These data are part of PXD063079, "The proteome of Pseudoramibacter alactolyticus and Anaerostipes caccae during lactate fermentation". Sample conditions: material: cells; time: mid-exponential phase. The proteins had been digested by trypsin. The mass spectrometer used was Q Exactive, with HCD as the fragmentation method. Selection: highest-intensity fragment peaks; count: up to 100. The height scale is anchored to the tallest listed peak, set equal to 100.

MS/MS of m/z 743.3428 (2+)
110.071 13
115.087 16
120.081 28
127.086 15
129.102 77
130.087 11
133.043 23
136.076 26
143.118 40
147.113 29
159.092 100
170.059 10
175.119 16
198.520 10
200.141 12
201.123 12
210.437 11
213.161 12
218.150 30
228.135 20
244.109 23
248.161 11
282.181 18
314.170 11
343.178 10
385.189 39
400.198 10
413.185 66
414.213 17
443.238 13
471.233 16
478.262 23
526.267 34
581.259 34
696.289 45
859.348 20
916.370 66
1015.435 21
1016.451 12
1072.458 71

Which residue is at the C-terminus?
Lysine, symbol K.

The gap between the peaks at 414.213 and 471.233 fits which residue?
Subtraction gives 57.020, which matches the residue mass of glycine (G) (57.021).

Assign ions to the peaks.
159.092 is imm W; 129.102 is y1-H2O; 1072.458 is y10; 916.370 is y8; 696.289 is y6; 581.259 is y5; 147.113 is y1; 136.076 is imm Y; 244.109 is int(WG); 1015.435 is y9; 228.135 is b3; 859.348 is y7; 414.213 is b4; 471.233 is b5; 443.238 is a5; 200.141 is a3; 130.087 is y1-NH3; 248.161 is y2; 400.198 is int(GVWG); 343.178 is int(GVW)

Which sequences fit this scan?
AGVWGVGYN[Deamidated]SDMTK (99%)